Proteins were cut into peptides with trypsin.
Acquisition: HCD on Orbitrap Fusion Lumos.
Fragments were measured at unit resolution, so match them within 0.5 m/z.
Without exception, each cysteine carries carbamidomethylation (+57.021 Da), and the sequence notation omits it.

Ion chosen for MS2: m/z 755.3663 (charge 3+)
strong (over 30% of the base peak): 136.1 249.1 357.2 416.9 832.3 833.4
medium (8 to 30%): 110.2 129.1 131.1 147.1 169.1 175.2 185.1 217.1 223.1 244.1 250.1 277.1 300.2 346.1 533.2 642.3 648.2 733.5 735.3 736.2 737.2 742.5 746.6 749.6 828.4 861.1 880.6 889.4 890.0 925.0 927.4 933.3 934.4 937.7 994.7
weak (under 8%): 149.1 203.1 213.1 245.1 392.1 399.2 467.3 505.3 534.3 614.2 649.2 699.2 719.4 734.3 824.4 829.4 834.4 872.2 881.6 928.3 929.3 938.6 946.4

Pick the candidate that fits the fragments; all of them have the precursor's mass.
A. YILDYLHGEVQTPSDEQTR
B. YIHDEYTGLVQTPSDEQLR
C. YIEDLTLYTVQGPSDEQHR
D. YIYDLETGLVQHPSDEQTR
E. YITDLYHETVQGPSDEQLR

A; YILDYLHGEVQTPSDEQTR. Matching the b and y ions to the spectrum gives 15 for A, 4 for B, 6 for C, 10 for D and 5 for E.

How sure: 0.99
Identified fragments:
136.1 immonium Y
175.2 y1
249.1 a2
277.1 b2
416.9 y7++
467.3 y8++
505.3 b4
533.2 y4
534.3 y4 iso1
648.2 y5
649.2 y5 iso1
735.3 y6
736.2 y6 iso1
742.5 y13++
749.6 precursor-H2O+++
832.3 y7
833.4 y7 iso1
880.6 y15++
933.3 y8
934.4 y8 iso1
994.7 y17++ or b17++